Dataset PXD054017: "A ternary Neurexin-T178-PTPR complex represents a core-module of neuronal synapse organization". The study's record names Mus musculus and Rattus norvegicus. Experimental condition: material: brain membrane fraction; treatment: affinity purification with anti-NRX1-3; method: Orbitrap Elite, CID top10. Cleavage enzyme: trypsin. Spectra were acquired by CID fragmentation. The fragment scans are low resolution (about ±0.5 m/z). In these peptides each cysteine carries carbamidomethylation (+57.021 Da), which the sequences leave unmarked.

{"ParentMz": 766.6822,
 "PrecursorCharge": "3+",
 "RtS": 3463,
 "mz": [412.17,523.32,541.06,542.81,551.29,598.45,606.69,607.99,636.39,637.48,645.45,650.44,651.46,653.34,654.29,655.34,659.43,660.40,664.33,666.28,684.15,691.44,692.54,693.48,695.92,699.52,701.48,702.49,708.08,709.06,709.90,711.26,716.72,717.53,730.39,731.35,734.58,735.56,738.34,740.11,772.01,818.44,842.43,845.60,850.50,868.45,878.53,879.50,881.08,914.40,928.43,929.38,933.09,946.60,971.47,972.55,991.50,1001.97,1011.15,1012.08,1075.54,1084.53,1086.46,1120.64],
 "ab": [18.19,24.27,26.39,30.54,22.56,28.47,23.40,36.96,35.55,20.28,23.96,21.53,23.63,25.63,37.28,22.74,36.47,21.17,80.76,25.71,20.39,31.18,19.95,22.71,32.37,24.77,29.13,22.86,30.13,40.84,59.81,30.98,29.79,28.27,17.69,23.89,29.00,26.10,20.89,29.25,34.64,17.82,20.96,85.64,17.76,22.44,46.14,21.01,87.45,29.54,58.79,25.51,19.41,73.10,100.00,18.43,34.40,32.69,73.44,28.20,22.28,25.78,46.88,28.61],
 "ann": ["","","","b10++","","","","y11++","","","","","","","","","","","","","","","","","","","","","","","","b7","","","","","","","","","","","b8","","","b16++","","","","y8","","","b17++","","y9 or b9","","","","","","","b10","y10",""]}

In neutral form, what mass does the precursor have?
The expression (m/z − 1.00728) × 3 evaluates to 2297.025 Da.

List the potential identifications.
ANAHGFIMELQDGYSTETGEK (0.99)

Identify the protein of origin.
ABC-type oligopeptide transporter ABCB9 (Abcb9, Q9JJ59, Mus musculus), residues 615 to 635 (shared; other genes: 1).